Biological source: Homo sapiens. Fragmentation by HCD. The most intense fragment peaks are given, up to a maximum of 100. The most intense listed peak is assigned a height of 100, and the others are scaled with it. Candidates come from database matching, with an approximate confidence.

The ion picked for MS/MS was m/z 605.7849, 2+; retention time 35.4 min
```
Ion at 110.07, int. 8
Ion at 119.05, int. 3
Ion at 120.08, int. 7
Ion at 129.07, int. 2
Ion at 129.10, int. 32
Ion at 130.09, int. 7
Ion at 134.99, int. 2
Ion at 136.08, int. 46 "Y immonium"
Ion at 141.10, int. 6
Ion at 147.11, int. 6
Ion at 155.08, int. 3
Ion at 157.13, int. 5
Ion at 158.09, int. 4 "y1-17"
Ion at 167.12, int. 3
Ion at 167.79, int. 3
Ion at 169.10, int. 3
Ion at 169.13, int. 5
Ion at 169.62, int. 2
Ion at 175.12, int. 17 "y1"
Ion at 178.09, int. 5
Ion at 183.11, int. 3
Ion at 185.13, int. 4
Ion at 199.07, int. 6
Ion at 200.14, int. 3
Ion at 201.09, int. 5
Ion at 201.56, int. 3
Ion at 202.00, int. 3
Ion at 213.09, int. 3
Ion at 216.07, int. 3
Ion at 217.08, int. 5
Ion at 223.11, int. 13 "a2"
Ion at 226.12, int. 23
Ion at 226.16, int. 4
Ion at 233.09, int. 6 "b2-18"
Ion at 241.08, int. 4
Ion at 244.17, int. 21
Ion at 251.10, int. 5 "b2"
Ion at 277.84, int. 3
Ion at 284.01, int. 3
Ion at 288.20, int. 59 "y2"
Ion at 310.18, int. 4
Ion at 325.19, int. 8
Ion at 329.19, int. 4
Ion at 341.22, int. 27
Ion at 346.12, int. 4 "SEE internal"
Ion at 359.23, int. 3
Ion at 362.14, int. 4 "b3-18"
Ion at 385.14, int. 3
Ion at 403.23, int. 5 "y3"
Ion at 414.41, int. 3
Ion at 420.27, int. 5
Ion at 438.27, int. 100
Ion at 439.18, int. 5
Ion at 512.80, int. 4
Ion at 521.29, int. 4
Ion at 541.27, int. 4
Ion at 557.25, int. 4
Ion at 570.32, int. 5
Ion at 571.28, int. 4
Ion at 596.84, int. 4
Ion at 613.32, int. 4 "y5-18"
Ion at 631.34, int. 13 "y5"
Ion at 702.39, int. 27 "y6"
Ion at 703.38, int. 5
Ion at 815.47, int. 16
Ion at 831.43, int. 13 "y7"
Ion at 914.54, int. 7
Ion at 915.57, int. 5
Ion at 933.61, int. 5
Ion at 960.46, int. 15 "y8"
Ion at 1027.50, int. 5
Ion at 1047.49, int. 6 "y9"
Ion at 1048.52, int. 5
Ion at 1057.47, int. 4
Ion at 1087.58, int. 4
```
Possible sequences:
  YSEEAEVDLR: 99%
Mods: none; Chemical formula: C51H79N13O21; Mass error: +3.2 ppm; Matched intensity: 35%; Bonds covered: 8 of 9; Protein match: THO complex subunit 5 (THOC5, Q13769); Position in protein: 37-46; Organism: Homo sapiens